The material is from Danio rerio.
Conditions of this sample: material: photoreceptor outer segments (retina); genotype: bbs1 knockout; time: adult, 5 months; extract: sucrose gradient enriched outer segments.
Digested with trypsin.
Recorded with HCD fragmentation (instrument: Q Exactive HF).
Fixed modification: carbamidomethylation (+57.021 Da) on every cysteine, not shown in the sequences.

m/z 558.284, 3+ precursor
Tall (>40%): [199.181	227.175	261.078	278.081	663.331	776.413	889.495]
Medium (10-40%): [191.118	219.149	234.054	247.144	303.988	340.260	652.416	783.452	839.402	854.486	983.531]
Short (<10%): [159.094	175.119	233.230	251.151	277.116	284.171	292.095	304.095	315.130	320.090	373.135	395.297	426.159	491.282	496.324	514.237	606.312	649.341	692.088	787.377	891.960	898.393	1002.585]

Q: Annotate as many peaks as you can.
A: 284.171 (y2), 496.324 (y4), 652.416 (y6), 783.452 (y7), 854.486 (y8), 983.531 (y9), 787.377 (y14^2), 247.144 (b2), 219.149 (a2)

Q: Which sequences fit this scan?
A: VFEANEEAMGVVLHK (high)
Likely interfering peptide: IILLGDSTVGK/2 at m/z 558.34, with 227.175 (b2), 340.260 (b3), 491.282 (y5), 606.312 (y6), 663.331 (y7), 776.413 (y8), 889.495 (y9), 1002.585 (y10)